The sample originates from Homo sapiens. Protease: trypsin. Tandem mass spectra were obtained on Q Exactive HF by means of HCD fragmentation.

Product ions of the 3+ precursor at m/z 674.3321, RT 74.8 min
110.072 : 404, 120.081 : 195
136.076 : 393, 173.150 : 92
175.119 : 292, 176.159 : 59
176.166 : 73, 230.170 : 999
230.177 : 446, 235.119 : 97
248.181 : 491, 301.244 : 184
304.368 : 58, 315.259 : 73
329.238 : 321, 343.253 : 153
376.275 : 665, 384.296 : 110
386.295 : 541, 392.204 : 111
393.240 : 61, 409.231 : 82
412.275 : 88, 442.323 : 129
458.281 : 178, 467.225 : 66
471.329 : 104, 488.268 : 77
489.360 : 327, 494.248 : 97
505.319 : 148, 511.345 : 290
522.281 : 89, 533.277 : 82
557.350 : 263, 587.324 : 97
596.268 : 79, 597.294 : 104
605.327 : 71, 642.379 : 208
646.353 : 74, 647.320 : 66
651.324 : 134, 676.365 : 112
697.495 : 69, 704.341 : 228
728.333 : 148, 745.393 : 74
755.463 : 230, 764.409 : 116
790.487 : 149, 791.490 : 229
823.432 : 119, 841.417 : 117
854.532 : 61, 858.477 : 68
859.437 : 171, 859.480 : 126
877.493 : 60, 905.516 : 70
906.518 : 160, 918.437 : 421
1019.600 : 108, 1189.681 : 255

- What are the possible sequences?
  [TMT6plex]-SSENGVDYVIMGMPHR
Confidence in the match: 99%

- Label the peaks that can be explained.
  110.07 (Imm-H); 136.08 (Imm-Y); 175.12 (y1); 230.17 (tag ion); 392.20 (y3-NH3); 409.23 (y3); 533.28 (b3); 597.29 (y5); 647.32 (b4); 704.34 (b5); 728.33 (y6); 841.42 (y7); 918.44 (b7)